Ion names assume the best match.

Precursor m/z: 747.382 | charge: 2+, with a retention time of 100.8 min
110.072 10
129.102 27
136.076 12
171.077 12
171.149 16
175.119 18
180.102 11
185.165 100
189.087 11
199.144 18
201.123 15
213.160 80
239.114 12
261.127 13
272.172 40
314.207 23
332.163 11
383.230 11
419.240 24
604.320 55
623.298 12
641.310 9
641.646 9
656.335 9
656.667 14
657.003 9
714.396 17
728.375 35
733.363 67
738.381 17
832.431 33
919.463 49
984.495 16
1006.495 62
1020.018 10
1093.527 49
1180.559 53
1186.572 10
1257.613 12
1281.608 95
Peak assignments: 175.119 = y1; 272.172 = y2; 419.240 = y3; 604.320 = y5; 733.363 = y6; 832.431 = y7; 919.463 = y8; 1006.495 = y9; 1093.527 = y10; 1180.559 = y11; 1281.608 = y12; 641.310 = y12++; 213.160 = b2; 314.207 = b3; 383.230 = b4-H2O; 185.165 = a2; 738.381 = precursor-H2O++; 171.077 = TS-H2O internal; 189.087 = TS internal; 201.123 = VT internal
Shortlist:
#1 LVTSSSSVEGQFPR	99%
PTMs: none
Chemical formula: C64H104N18O23
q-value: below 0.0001
From protein: Protein disks lost (dlt, Q8T626)
Taxon: Drosophila melanogaster
Residues whose order the peaks leave open: L1-V2, G10-Q11

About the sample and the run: The sample comes from Drosophila melanogaster. Recorded for this sample: strain: S2R+; material: cells; genotype: control knockdown (lacZ dsRNA). Enzyme used for proteolysis: trypsin. Spectra from Q Exactive Plus, fragmentation method HCD.